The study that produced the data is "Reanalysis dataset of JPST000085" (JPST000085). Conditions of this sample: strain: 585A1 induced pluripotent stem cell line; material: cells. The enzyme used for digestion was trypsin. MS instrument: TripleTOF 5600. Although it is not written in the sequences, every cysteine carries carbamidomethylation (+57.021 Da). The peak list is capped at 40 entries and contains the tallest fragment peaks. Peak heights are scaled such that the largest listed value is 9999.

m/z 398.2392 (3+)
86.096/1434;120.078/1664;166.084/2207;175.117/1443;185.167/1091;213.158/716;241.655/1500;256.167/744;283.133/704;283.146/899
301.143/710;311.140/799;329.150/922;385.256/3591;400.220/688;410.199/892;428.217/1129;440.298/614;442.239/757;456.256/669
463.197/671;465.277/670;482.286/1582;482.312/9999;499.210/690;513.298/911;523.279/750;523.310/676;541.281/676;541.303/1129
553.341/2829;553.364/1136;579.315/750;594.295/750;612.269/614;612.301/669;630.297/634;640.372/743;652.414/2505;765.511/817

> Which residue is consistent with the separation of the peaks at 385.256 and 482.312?
Between the peaks lies a gap of 97.056, matching proline (P), for which the residue mass is 97.053.

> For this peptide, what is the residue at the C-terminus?
R, that is, arginine.

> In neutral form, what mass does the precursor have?
1191.696 Da, obtained as 3 × (m/z − 1.00728).

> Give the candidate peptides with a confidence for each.
1. GDGVVLVAPPLR | firm, 99%

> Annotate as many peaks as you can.
y1: 175.117
y3: 385.256
y4: 482.312
y4²⁺: 241.655
y5: 553.341
y6: 652.414
y7: 765.511
b4: 329.150
b5: 428.217
b6: 541.303
b7: 640.372
y4-NH3: 465.277
b4-H2O: 311.140
b5-H2O: 410.199
b6-H2O: 523.279
a5: 400.220
GVV internal: 256.167
L/I immonium: 86.096

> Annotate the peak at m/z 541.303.
m/z 541.303 is assigned as b6, that is, the first 6 residues (GDGVVL), charge 1+.

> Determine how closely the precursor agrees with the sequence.
From the calculated m/z, 398.2398, an error of -1.5 ppm follows.

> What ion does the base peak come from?
m/z 482.312 is assigned as y4, that is, the last 4 residues (PPLR), charge 1+.